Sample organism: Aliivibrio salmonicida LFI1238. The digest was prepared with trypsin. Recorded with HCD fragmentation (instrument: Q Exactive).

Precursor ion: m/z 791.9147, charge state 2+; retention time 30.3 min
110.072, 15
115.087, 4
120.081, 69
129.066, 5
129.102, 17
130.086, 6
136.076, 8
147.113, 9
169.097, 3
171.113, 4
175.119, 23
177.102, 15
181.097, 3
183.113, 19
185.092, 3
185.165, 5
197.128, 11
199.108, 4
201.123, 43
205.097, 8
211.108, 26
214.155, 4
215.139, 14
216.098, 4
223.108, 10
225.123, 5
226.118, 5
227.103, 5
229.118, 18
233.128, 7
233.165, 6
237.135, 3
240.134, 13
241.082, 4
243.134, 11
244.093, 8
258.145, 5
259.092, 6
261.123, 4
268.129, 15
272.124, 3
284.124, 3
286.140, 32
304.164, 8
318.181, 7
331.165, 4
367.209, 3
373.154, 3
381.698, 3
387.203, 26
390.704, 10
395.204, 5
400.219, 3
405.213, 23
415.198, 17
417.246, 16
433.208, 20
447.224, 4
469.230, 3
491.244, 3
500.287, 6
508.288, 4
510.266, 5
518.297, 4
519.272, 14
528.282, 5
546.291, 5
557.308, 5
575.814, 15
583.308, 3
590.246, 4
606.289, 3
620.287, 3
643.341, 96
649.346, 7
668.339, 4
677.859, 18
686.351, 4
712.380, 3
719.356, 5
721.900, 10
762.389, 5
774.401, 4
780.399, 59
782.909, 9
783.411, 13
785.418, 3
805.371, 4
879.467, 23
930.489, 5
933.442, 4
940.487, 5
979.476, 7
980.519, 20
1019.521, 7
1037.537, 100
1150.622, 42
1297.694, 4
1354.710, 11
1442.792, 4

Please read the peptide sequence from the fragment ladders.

From precursor m/z 791.9147 and charge 2+, the neutral mass comes to 1581.815 Da.

y series, read from the C-terminus, starting from water plus a proton (19.018):
y1 175.119: +156.101 = R
y2 304.164: +129.045 = E
y3 417.246: +113.082 = L/I
y5 643.341: +226.095 = perhaps E + P (order unknown)
y6 780.399: +137.058 = H
y7 879.467: +99.068 = V
y8 980.519: +101.052 = T
y10 1150.622: +170.103 = perhaps A + V, or G + L/I (order unknown)
y11 1297.694: +147.072 = F
y12 1354.710: +57.016 = G
Delta mass, final y ion to intact peptide (MH+): 228.11 = perhaps D + L/I, or E + V, or M + P (order unknown)

b-ion ladder, read starting at the N-terminus, from a single proton (1.007):
b2 229.118: +228.111 = perhaps D + L/I, or E + V, or M + P (order unknown)
b3 286.140: +57.022 = G
b4 433.208: +147.068 = F
b5 546.291: +113.083 = L/I
b(n) 940.487: +394.196 = residues left unassigned
b(n) 1037.537: +97.050 = P

Given the precursor mass, the b ion at 546.291 and the y ion at 980.519 break bonds that are 57.02 apart: G
Given the precursor mass, the b ion at 1037.537 and the y ion at 417.246 break bonds that are 129.05 apart: E

So far the sequence reads <gap 228.111>GFLGTVHPELER, with masses in place of the unread parts. Any L could be I.

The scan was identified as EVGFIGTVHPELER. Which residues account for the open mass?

- EV: calculated 228.111, observed 228.111
Whole peptide: calculated 1581.815 Da, measured 1581.815.

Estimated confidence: confident, 99%
Assignments:
110.072 → imm(H)
120.081 → imm(F)
171.113 → int. IG
175.119 → y1
177.102 → int. GF-CO
199.108 → int. PE-CO
201.123 → a2
205.097 → int. GF
211.108 → b2-H2O
215.139 → int. EL-CO
225.123 → int. EL-H2O
227.103 → int. PE
229.118 → b2
237.135 → int. VH
243.134 → int. EL
258.145 → a3
268.129 → b3-H2O
286.140 → b3
304.164 → y2
318.181 → int. GFI
395.204 → int. GTVH
400.219 → y3-NH3
405.213 → a4
415.198 → b4-H2O
417.246 → y3
433.208 → b4
469.230 → int. PELE
510.266 → b10-H2O^2+
518.297 → a5
519.272 → b10^2+
528.282 → b5-H2O
546.291 → b5
575.814 → y10^2+
643.341 → y5
649.346 → y11^2+
677.859 → y12^2+
686.351 → b7-H2O
762.389 → y6-H2O
780.399 → y6
782.909 → p-H2O^2+
783.411 → p-H2O^2+ isotope
785.418 → b8-H2O
879.467 → y7
940.487 → b9
980.519 → y8
1019.521 → b10-H2O
1037.537 → b10
1150.622 → y10
1297.694 → y11
1354.710 → y12